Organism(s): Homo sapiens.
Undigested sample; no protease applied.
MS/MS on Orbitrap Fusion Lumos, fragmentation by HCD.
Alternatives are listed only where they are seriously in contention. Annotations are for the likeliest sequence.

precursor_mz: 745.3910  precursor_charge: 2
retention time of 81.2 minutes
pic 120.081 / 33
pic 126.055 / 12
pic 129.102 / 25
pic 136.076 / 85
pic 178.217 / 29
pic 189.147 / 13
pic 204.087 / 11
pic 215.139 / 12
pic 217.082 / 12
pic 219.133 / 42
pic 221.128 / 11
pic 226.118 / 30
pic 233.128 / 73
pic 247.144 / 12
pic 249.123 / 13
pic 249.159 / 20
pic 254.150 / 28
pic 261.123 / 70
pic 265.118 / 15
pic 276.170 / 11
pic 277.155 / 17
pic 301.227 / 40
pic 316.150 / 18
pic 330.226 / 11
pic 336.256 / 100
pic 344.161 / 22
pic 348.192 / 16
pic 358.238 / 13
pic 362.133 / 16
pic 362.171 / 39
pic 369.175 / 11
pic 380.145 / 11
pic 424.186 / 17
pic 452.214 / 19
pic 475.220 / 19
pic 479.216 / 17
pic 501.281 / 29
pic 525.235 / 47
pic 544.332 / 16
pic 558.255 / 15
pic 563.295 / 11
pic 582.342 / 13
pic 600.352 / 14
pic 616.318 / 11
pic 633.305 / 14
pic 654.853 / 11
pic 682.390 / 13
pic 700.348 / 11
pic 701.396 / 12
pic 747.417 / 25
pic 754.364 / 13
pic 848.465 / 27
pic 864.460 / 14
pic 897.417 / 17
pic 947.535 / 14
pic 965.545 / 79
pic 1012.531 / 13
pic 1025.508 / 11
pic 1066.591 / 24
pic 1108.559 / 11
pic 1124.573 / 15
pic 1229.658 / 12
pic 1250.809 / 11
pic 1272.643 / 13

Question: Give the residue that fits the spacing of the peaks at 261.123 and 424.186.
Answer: Gap: 163.063 | Match: tyrosine (Y) | Residue mass: 163.063

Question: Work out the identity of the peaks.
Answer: 219.133 [y2 +TV], 965.545 [y8], 1066.591 [y9 +T], 1229.658 [y10 +Y], 261.123 [b2 +YP], 424.186 [b3 +Y], 525.235 [b4 +T], 897.417 [b7 +PQF], 1025.508 [b8 +K], 1124.573 [b9 +V], 348.192 [y3-H2O], 947.535 [y8-H2O], 654.853 [y11-H2O^2+], 233.128 [a2], 344.161 [internal-PYT-H2O], 362.171 [internal-PYT], 501.281 [internal-PQFK], 600.352 [internal-PQFKV], 747.417 [internal-PQFKVF], 120.081 [imm F], 136.076 [imm Y]

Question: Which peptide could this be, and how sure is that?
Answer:
* YPYTPQFKVFTV 0.99

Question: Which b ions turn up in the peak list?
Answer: b2, b3, b4, b7, b8 and b9.

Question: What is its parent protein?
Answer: NFAT activation molecule 1 (NFAM1, Q8NET5), residues 69 to 80.

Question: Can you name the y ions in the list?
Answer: y2, y8, y9 and y10.